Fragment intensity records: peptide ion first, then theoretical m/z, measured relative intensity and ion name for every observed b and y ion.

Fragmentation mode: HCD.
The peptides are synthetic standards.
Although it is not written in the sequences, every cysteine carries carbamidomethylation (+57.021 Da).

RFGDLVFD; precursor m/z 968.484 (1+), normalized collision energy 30
{304.177, 700} b2,{361.198, 300} b3,{476.225, 10000} b4,{589.309, 700} b5,{688.378, 1000} b6
{835.446, 3301} b7

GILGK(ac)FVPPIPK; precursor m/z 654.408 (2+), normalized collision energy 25
{147.113, 200} y1,{171.113, 900} b2,{244.166, 5400} y2,{284.197, 900} b3,{341.218, 1100} b4
{454.302, 400} y4,{484.302, 700} y8(2+),{511.324, 1700} b5,{512.813, 1000} y9(2+),{551.355, 10000} y5
{569.355, 4099} y10(2+),{650.424, 2000} y6,{658.392, 1100} b6,{757.461, 4299} b7,{797.492, 4800} y7
{854.513, 200} b8,{967.598, 700} y8,{1024.619, 2900} y9,{1064.650, 3301} b10,{1137.703, 600} y10

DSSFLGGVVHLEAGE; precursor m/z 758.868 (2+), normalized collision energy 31
{148.060, 2100} y1,{203.066, 1200} b2,{205.082, 2000} y2,{276.119, 1300} y3,{290.098, 1700} b3
{437.167, 2300} b4,{540.788, 200} y11(2+),{550.251, 500} b5,{607.272, 200} b6,{655.305, 2900} y6
{754.373, 1600} y7,{853.441, 300} y8,{862.430, 200} b9,{910.463, 2000} y9,{967.484, 10000} y10
{999.489, 400} b10,{1080.568, 4099} y11,{1112.573, 400} b11,{1227.637, 700} y12,{1241.616, 1200} b12
{1312.653, 700} b13,{1314.669, 200} y13

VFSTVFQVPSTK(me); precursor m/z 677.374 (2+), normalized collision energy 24
{247.144, 2600} b2,{334.176, 700} b3,{410.732, 100} y7(2+),{435.224, 900} b4,{446.261, 4199} y4
{460.266, 100} y8(2+),{510.790, 100} y9(2+),{534.292, 2400} b5,{545.329, 1801} y5,{554.306, 1200} y10(2+)
{627.840, 500} y11(2+),{673.388, 2400} y6,{681.361, 400} b6,{809.419, 500} b7,{820.456, 10000} y7
{908.488, 1000} b8,{919.525, 2200} y8,{1020.572, 1100} y9,{1107.604, 4700} y10

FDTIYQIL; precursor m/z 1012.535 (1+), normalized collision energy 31
{132.102, 1000} y1,{245.186, 900} y2,{263.103, 3501} b2,{364.150, 10000} b3,{373.245, 600} y3
{477.234, 3301} b4,{536.308, 300} y4,{640.298, 1300} b5,{768.356, 1200} b6,{881.440, 600} b7

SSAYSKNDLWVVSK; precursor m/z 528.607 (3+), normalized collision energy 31
{147.113, 2700} y1,{175.071, 5698} b2,{216.644, 200} y4(2+),{234.145, 10000} y2,{246.108, 900} b3
{333.213, 6401} y3,{427.188, 300} b8(2+),{432.282, 5000} y4,{544.809, 1600} y9(2+),{588.325, 4700} y10(2+)
{618.361, 7300} y5,{669.856, 6099} y11(2+),{705.375, 8198} y12(2+),{731.445, 1400} y6,{748.891, 2300} y13(2+)
{846.472, 1500} y7,{853.369, 3799} b8,{960.515, 3899} y8,{966.453, 1400} b9,{1175.642, 1400} y10